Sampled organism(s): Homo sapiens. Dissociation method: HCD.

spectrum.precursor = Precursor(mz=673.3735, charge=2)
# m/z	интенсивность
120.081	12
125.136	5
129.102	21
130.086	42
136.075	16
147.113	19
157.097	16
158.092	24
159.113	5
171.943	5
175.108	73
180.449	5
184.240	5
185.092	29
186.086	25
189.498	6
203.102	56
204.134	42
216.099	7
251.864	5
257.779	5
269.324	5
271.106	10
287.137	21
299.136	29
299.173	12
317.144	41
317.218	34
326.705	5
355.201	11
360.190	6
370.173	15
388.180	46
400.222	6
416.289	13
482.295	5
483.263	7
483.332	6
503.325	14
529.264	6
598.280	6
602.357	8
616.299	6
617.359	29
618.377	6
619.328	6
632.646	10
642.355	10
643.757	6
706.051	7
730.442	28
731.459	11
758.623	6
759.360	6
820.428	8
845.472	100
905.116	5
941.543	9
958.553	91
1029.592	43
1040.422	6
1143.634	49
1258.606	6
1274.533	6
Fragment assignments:
m/z 845.472: y8
m/z 958.553: y9
m/z 175.108: a2
m/z 203.102: b2
m/z 1143.634: y11
m/z 388.180: b4
m/z 1029.592: y10
m/z 130.086: y1-NH3
m/z 204.134: y2
m/z 317.144: b3
m/z 317.218: y3
m/z 185.092: b2-H2O
m/z 299.136: b3-H2O
m/z 617.359: y6
m/z 730.442: y7
m/z 186.086: int NA
m/z 158.092: int NA-CO
m/z 287.137: int TNA
m/z 129.102: y1-H2O
m/z 147.113: y1
m/z 370.173: b4-H2O
m/z 503.325: y5
m/z 416.289: y4
m/z 299.173: int NAL
m/z 216.099: int TN
m/z 616.299: b6
m/z 598.280: b6-H2O
m/z 360.190: a4
Likeliest peptide: TTNALDLNSVLGK (0.99)
Chemical formula: C57H100N16O21
Monoisotopic mass: 1344.7249 Da
Matched intensity: 78%
Backbone bonds with an ion: 11 of 12
Species: Homo sapiens
Measured neutral mass: 1344.732 Da